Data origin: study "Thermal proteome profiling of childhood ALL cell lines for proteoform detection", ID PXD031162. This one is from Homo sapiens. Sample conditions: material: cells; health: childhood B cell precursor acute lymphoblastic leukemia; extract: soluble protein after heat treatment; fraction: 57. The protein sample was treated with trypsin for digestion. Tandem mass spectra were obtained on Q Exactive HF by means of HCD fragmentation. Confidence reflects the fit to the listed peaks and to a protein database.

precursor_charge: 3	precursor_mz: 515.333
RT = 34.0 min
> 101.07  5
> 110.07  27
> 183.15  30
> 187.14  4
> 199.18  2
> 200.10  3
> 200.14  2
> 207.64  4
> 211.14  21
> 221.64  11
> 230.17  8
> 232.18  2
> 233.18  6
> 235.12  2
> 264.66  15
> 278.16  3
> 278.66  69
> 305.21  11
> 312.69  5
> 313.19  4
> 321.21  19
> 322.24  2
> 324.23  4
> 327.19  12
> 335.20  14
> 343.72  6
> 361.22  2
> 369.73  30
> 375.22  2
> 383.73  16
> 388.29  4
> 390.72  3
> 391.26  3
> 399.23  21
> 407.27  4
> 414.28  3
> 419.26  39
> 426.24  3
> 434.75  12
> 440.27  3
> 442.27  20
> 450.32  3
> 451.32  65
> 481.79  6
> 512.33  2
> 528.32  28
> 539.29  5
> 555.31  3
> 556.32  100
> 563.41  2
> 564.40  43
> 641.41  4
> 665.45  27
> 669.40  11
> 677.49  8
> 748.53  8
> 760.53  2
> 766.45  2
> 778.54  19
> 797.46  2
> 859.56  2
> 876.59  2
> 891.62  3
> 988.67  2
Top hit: [+304.2071]-HNPIITLK[+304.2071]
Match confidence: medium
Neutral mass: 1542.977 Da
Peaks accounted for: y1+ at 451.32, y2+ at 564.40, y3+ at 665.45, y4+ at 778.54, y5+ at 891.62, y6+ at 988.67, b1+ at 442.27, b1++ at 221.64, b2+ at 556.32, b2++ at 278.66, b3++ at 327.19, b4+ at 766.45, b4++ at 383.73, b5++ at 440.27, y3-H2O++ at 324.23, y4-H2O+ at 760.53, b2-NH3+ at 539.29, b4-NH3++ at 375.22, b6-H2O++ at 481.79, a1+ at 414.28, a2+ at 528.32, int. PI-CO at 183.15, int. PI at 211.14, imm. H at 110.07, tag ion at 305.21